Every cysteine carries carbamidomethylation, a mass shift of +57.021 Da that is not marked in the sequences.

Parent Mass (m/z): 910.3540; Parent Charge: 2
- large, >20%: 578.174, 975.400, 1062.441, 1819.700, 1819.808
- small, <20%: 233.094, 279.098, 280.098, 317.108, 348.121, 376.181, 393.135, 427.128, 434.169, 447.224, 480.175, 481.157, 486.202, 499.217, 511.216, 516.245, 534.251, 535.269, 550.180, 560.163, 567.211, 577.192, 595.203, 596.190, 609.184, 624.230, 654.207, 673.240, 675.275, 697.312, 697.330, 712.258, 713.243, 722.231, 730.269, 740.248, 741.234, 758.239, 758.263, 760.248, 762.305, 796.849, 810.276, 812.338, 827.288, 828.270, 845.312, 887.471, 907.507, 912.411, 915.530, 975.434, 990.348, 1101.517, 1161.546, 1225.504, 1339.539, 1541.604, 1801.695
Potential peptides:
- YDSDNYSYDYSANDK (confidence 99%)
Formula: C78H102N18O33
Mass error: +4.3 ppm
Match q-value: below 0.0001
Organism: Caulobacter vibrioides
Fragment annotation:
279.10: b2
317.11: internal-SDN
348.12: b3-H2O
376.18: y3
447.22: y4
480.18: internal-SDNY
481.16: b4
516.25: y5-H2O
534.25: y5
577.19: b5-H2O
578.17: b5-NH3
595.20: b5
697.31: y6
730.27: a6
740.25: b6-H2O
741.23: b6-NH3
758.26: b6
762.31: y13-H2O²⁺
812.34: y7
827.29: b7-H2O
828.27: b7-NH3
975.40: y8
990.35: b8-H2O
1062.44: y9
1225.50: y10
1339.54: y11
1541.60: y13
1819.70: prec

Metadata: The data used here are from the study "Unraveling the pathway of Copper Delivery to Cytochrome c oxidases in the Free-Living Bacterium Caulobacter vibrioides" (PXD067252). Material from Caulobacter vibrioides NA1000 was analysed. Sample details: strain: NA1000; material: whole cells. The digesting enzyme was trypsin. Data acquired on timsTOF Pro.